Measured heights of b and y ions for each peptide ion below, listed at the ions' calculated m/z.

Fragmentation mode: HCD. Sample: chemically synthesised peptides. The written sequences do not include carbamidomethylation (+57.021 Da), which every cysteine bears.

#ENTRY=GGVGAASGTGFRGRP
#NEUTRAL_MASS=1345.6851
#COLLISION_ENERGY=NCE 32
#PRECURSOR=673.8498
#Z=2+
    116.071 / 6 <y1>
    214.119 / 7 <b3>
    271.140 / 16 <b4>
    272.172 / 3 <y2>
    329.193 / 18 <y3>
    342.177 / 20 <b5>
    395.720 / 2 <y7 2+>
    413.214 / 10 <b6>
    424.230 / 7 <y8 2+>
    467.746 / 6 <y9 2+>
    500.246 / 4 <b7>
    503.265 / 7 <y10 2+>
    509.757 / 4 <b12 2+>
    538.783 / 7 <y11 2+>
    557.268 / 2 <b8>
    567.294 / 30 <y12 2+>
    616.318 / 100 <b14 2+>
    616.828 / 53 <y13 2+>
    645.339 / 7 <y14 2+>
    689.384 / 3 <y6>
    847.453 / 6 <y8>
    934.485 / 9 <y9>
    1005.522 / 8 <y10>
    1018.506 / 11 <b12>
    1075.528 / 2 <b13>
    1076.560 / 3 <y11>
    1133.581 / 4 <y12>
//

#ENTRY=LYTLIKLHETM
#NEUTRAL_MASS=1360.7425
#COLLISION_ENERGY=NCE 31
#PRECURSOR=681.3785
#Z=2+
    150.058 / 24 <y1>
    251.106 / 45 <y2>
    277.155 / 100 <b2>
    378.202 / 77 <b3>
    380.149 / 6 <y3>
    436.239 / 5 <y7 2+>
    491.286 / 23 <b4>
    491.808 / 13 <b8 2+>
    492.781 / 11 <y8 2+>
    517.208 / 41 <y4>
    543.305 / 66 <y9 2+>
    556.329 / 33 <b9 2+>
    604.370 / 8 <b5>
    606.853 / 30 <b10 2+>
    624.836 / 37 <y10 2+>
    630.292 / 23 <y5>
    732.465 / 4 <b6>
    758.387 / 58 <y6>
    845.549 / 10 <b7>
    871.471 / 57 <y7>
    982.608 / 10 <b8>
    984.555 / 30 <y8>
    1085.602 / 73 <y9>
    1111.651 / 10 <b9>
    1248.666 / 8 <y10>
//

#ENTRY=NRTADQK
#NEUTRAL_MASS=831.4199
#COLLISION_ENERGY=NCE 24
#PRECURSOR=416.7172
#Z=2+
    147.113 / 9 <y1>
    271.151 / 3 <b2>
    275.171 / 32 <y2>
    279.635 / 1 <b5 2+>
    372.199 / 1 <b3>
    390.198 / 6 <y3>
    443.236 / 3 <b4>
    558.263 / 100 <b5>
    562.283 / 1 <y5>
    686.322 / 15 <b6>
    718.384 / 1 <y6>
//

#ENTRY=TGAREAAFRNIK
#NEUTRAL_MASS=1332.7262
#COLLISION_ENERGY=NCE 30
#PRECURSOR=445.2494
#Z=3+
    147.113 / 31 <y1>
    159.076 / 8 <b2>
    230.114 / 1 <b3>
    258.132 / 2 <b5 2+>
    260.197 / 3 <y2>
    265.674 / 1 <y4 2+>
    293.651 / 4 <b6 2+>
    329.169 / 1 <b7 2+>
    339.208 / 4 <y5 2+>
    374.240 / 2 <y3>
    374.727 / 4 <y6 2+>
    386.215 / 3 <b4>
    410.245 / 12 <y7 2+>
    474.767 / 2 <y8 2+>
    480.754 / 18 <b9 2+>
    515.257 / 8 <b5>
    530.341 / 4 <y4>
    537.776 / 100 <b10 2+>
    586.294 / 9 <b6>
    588.336 / 16 <y10 2+>
    594.318 / 48 <b11 2+>
    616.847 / 59 <y11 2+>
    657.331 / 7 <b7>
    677.409 / 9 <y5>
    748.446 / 4 <y6>
    804.400 / 1 <b8>
    819.484 / 1 <y7>
    948.526 / 1 <y8>
//

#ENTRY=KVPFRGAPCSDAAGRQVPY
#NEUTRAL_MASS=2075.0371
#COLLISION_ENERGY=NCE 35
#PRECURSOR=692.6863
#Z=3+
    182.081 / 4 <y1>
    228.171 / 8 <b2>
    279.134 / 40 <y2>
    378.202 / 1 <y3>
    643.819 / 1 <b12 2+>
    679.338 / 1 <b13 2+>
    719.383 / 5 <y6>
    756.452 / 1 <b7>
    785.899 / 11 <b15 2+>
    790.421 / 6 <y7>
    802.884 / 1 <y15 2+>
    849.928 / 5 <b16 2+>
    861.458 / 13 <y8>
    876.418 / 2 <y16 2+>
    899.462 / 5 <b17 2+>
    924.944 / 100 <y17 2+>
    974.478 / 8 <y18 2+>
    976.485 / 2 <y9>
    1063.517 / 3 <y10>
    1215.594 / 1 <b11>
    1223.547 / 1 <y11>
    1320.600 / 2 <y12>
    1448.659 / 1 <y14>
//

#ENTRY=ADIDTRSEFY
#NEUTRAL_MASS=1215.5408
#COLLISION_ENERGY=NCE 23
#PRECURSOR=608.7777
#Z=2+
    182.081 / 100 <y1>
    187.071 / 30 <b2>
    300.155 / 16 <b3>
    329.150 / 68 <y2>
    380.185 / 1 <b7 2+>
    415.182 / 12 <b4>
    444.707 / 12 <b8 2+>
    458.192 / 1 <y3>
    459.204 / 1 <y7 2+>
    515.746 / 49 <y8 2+>
    518.241 / 28 <b9 2+>
    545.224 / 3 <y4>
    573.259 / 3 <y9 2+>
    672.331 / 10 <b6>
    701.325 / 10 <y5>
    759.363 / 4 <b7>
    802.373 / 27 <y6>
    888.406 / 67 <b8>
    917.400 / 73 <y7>
    1030.484 / 26 <y8>
    1035.474 / 69 <b9>
    1145.511 / 5 <y9>
//